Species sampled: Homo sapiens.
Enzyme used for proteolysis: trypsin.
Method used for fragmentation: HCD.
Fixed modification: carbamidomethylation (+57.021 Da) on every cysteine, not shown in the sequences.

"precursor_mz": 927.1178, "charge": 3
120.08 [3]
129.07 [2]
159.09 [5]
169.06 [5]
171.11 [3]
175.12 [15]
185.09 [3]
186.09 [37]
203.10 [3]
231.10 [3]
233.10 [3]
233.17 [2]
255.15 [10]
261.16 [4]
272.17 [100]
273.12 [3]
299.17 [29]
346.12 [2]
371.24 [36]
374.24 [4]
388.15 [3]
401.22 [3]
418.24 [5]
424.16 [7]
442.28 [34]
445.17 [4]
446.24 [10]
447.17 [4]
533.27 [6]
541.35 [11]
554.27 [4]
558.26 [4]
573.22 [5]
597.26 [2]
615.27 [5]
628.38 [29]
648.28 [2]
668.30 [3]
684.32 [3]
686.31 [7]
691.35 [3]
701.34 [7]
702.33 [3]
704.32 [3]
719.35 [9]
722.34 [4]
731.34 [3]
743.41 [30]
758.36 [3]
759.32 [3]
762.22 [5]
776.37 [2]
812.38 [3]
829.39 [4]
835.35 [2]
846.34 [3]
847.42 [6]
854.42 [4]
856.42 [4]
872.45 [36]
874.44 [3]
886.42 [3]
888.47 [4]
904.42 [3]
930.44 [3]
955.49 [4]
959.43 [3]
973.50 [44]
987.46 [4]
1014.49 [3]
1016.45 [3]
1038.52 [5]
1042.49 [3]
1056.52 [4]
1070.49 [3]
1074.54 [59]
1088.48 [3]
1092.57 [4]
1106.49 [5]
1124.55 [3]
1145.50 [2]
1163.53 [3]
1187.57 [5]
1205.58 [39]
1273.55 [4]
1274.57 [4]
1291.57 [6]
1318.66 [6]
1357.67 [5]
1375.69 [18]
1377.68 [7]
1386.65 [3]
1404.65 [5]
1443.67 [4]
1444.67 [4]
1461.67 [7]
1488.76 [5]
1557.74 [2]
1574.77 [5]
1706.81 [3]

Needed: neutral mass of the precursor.
The m/z less the proton mass (1.00728), all multiplied by 3, is 2778.332 Da.

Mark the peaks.
175.12 = y1, 272.17 = y2, 371.24 = y3, 442.28 = y4, 541.35 = y5, 628.38 = y6, 743.41 = y7, 872.45 = y8, 973.50 = y9, 1074.54 = y10, 1205.58 = y11, 1318.66 = y12, 1375.69 = y13, 186.09 = b2, 299.17 = b3, 446.24 = b4, 533.27 = b5, 719.35 = b6, 776.37 = b7, 1106.49 = b11, 1291.57 = b13, 1404.65 = b14, 1461.67 = b15, 1574.77 = b16, 255.15 = y2-NH3, 955.49 = y9-H2O, 1056.52 = y10-H2O, 1187.57 = y11-H2O, 1357.67 = y13-H2O, 169.06 = b2-NH3, 701.34 = b6-H2O, 758.36 = b7-H2O, 829.39 = b8-H2O, 886.42 = b9-H2O, 1088.48 = b11-H2O, 1145.50 = b12-H2O, 1273.55 = b13-H2O, 1386.65 = b14-H2O, 1443.67 = b15-H2O, 1557.74 = b16-NH3, 418.24 = a4, 691.35 = a6, 129.07 = internal GA, 171.11 = internal LG, 185.09 = internal TT-H2O, 203.10 = internal TT, 231.10 = internal TE, 233.10 = internal MT, 233.17 = internal LF-CO, 261.16 = internal LF, 273.12 = internal GAGS, 346.12 = internal TED, 388.15 = internal SDGQ, 447.17 = internal TTED, 120.08 = Imm-F, 159.09 = Imm-W, 1444.67 = b15-H2O isotope

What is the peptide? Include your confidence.
GQLFSWGAGSDGQLGLMTTEDSVAVPR (high)

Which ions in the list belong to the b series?
b2, b3, b4, b5, b6, b7, b11, b13, b14, b15 and b16.

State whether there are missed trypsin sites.
None present.

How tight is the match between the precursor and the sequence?
Referenced to the computed m/z of 927.1167, the error is +1.2 ppm.

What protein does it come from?
Probable E3 ubiquitin-protein ligase HERC3 (HERC3, Q15034), residues 103 to 129.